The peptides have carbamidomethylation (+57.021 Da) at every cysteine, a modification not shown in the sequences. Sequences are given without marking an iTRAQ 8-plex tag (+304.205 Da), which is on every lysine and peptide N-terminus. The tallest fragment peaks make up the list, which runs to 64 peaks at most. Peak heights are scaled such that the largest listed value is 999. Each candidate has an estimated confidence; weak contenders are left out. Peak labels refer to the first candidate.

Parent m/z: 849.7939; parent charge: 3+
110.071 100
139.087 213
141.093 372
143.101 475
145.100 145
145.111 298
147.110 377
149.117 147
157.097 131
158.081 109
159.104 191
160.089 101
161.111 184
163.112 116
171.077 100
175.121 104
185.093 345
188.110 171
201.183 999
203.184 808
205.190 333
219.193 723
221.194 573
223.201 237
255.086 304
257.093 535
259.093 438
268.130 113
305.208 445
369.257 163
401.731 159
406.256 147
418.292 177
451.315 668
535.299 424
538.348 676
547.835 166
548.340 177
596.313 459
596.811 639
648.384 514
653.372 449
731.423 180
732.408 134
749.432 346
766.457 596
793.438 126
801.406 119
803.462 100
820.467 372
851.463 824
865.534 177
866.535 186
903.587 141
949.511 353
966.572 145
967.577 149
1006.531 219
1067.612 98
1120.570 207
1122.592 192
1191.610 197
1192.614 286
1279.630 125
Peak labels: 451.32 -> y1, 538.35 -> y2, 653.37 -> y3, 766.46 -> y4, 865.53 -> y5, 966.57 -> y6, 1067.61 -> y7, 406.26 -> b1, 535.30 -> b2, 648.38 -> b3, 749.43 -> b4, 820.47 -> b5, 949.51 -> b6, 1006.53 -> b7, 1120.57 -> b8, 1191.61 -> b9, 731.42 -> b4-H2O, 305.21 -> whole tag, 866.54 -> y5+i, 967.58 -> y6+i, 1192.61 -> b9+i
Best candidate: TEITAEGNASTTTTVIDSK [0.99]
Mods: only the fixed ones; Molecular formula: C93[13C]14H183N27[15N]2O41; Calculated mass: 2546.3537 Da; Explained intensity: 35%; Neutral mass: 2546.360 Da

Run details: Derived from Sus scrofa domesticus. Experimental condition: run type: fraction series; strain: Duroc x Landrace x Large White crossbred; material: longissimus dorsi skeletal muscle; multiplexed diets: control (1.31% lysine), lysine deficiency (0.83% lysine), lysine rescue, pooled reference; fraction: 8. The digest was prepared with trypsin. Spectra were acquired by HCD fragmentation; the instrument was Orbitrap Fusion.